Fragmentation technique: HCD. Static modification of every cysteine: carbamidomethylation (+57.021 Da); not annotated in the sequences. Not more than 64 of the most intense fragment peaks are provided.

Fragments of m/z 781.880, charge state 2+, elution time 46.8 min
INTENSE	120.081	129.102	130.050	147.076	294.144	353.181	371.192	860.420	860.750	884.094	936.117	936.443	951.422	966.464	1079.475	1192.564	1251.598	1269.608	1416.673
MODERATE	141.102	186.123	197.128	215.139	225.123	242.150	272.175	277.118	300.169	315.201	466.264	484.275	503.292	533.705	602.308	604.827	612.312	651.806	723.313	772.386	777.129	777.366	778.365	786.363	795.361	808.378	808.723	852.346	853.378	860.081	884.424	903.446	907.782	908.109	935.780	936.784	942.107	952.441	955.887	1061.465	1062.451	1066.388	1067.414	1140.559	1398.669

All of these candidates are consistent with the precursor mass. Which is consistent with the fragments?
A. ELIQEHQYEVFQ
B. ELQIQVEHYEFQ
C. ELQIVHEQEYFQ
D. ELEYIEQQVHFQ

ELQIQVEHYEFQ, choice B. Tally of matched b and y ions: 6 for A, 12 for B, 8 for C and 5 for D.

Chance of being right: 0.90
Assignments: 120.081 immonium F, 130.050 y(1)-NH3, 147.076 y(1), 215.139 a(2), 225.123 b(2)-H2O, 242.150 LQ internal, 277.118 y(2)-NH3, 294.144 y(2), 353.181 b(3)-H2O, 371.192 b(3), 466.264 b(4)-H2O, 484.275 b(4), 651.806 y(10)-H2O^2, 723.313 y(5), 852.346 y(6), 951.422 y(7), 1061.465 y(8)-H2O, 1062.451 y(8)-NH3, 1079.475 y(8), 1140.559 b(9), 1192.564 y(9), 1251.598 b(10)-H2O, 1269.608 b(10), 1398.669 b(11)-H2O, 1416.673 b(11)